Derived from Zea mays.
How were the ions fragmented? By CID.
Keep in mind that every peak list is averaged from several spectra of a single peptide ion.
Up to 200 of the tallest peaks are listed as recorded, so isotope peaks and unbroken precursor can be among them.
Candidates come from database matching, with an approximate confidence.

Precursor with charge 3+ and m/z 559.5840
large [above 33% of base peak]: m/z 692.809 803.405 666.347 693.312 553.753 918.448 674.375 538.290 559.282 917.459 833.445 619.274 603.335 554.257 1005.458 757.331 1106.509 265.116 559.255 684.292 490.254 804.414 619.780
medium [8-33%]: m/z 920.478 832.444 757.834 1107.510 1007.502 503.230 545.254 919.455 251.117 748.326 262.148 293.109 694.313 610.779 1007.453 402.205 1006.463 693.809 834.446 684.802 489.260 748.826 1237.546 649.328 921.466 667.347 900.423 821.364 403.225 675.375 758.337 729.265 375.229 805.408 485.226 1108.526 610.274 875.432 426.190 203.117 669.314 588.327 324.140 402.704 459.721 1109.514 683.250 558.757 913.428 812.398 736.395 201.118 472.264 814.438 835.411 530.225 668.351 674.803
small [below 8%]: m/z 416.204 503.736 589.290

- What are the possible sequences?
  1) YEFMTSDHQYISR (confidence 99%)

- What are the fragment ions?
  201.12 IS internal, 262.15 y2, 265.12 a2, 293.11 b2, 375.23 y3, 402.21 y6++, 402.70 y6++ iso1, 459.72 y7++, 503.23 y8++, 503.74 y8++ iso1, 538.29 y4, 553.75 y9++, 554.26 y9++ iso1, 610.27 y10-H2O++, 619.27 y10++, 619.78 y10++ iso1, 666.35 y5, 667.35 y5 iso1, 668.35 y5 iso2, 684.29 y11-NH3++, 684.80 y11-NH3++ iso1, 692.81 y11++, 693.31 y11++ iso1, 693.81 y11++ iso2, 694.31 y11++ iso3, 748.33 y12-H2O++, 748.83 y12-H2O++ iso1, 757.33 y12++, 757.83 y12++ iso1, 758.34 y12++ iso2, 803.41 y6, 804.41 y6 iso1, 805.41 y6 iso2, 900.42 y7-H2O, 1005.46 y8, 1006.46 y8 iso1, 1007.45 y8 iso2, 1106.51 y9, 1107.51 y9 iso1, 1108.53 y9 iso2, 1109.51 y9 iso3, 1237.55 y10

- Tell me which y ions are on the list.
  y2, y3, y4, y5, y6, y7, y8, y9, y10, y11 and y12.

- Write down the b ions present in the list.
  b2.

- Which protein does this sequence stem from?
  1,4-alpha-glucan-branching enzyme 2, chloroplastic/amyloplastic (SBE1, Q08047), residues 694 to 706.